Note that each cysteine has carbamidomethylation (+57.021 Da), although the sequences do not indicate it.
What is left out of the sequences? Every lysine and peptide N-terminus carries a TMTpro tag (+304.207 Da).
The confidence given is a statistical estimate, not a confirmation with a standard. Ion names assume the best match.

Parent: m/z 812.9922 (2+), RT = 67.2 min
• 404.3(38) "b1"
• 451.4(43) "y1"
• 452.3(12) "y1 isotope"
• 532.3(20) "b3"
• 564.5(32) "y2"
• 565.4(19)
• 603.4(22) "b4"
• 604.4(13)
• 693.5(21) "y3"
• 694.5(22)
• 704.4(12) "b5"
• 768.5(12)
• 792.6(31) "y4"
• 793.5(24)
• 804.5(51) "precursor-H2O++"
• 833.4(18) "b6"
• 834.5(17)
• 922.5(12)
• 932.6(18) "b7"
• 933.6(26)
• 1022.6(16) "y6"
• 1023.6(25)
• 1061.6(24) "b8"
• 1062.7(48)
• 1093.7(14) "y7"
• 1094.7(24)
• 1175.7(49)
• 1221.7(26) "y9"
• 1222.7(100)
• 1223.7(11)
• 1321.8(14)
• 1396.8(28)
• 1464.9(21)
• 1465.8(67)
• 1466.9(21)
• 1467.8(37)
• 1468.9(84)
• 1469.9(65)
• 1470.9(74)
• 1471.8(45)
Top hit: VGAATEVELK (confidence 0.99)
Modifications: only the fixed ones; Molecular formula: C60[13C]14H127N13[15N]4O22; Monoisotopic mass: 1623.9693 Da; Precursor error: +0.4 ppm; Matched intensity: 32%; Residues the ladder does not order: G2-A3

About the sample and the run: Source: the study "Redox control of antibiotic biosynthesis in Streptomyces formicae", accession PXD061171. Organism of origin: Streptomyces formicae. The enzyme used for digestion was trypsin. Instrument: Orbitrap Eclipse; fragmentation: CID. Fragments were measured at unit resolution, so match them within 0.5 m/z.